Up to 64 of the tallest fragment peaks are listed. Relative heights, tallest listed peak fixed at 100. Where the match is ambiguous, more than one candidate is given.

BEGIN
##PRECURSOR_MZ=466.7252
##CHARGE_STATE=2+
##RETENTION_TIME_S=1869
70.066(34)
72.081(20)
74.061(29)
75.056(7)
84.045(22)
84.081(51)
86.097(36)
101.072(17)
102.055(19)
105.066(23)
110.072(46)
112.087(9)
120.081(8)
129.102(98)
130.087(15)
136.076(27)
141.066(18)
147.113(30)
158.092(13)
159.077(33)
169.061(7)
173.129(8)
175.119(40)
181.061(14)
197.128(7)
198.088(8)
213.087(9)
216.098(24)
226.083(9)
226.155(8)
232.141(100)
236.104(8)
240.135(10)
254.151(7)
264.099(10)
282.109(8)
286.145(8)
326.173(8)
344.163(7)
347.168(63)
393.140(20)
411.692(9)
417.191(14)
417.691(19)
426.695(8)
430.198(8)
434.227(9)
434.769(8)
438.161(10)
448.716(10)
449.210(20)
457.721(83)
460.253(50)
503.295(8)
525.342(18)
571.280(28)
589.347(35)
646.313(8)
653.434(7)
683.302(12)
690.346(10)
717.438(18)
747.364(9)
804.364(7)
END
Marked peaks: 175.119 y1 +R, 232.141 y2 +G, 347.168 y3 +D, 460.253 y4 +I, 690.346 y6 +TE, 747.364 y7 +G, 571.280 y5-H2O, 286.145 y5-H2O^2, 226.083 b2-NH3, 683.302 b6-H2O, 158.092 a1, 457.721 precursor-H2O^2, 74.061 T immonium, 84.045 E-H2O immonium, 86.097 L/I immonium, 101.072 Q immonium, 102.055 E immonium, 112.087 R-NH3 immonium
Proposed sequence: (cam)-QGTEIDGR - fair, 65%
Measured neutral mass: 931.436 Da

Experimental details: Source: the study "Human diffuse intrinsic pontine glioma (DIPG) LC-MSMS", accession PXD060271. Sample source (organism): Homo sapiens. Digestion protease: trypsin. These are HCD spectra acquired on Q Exactive HF.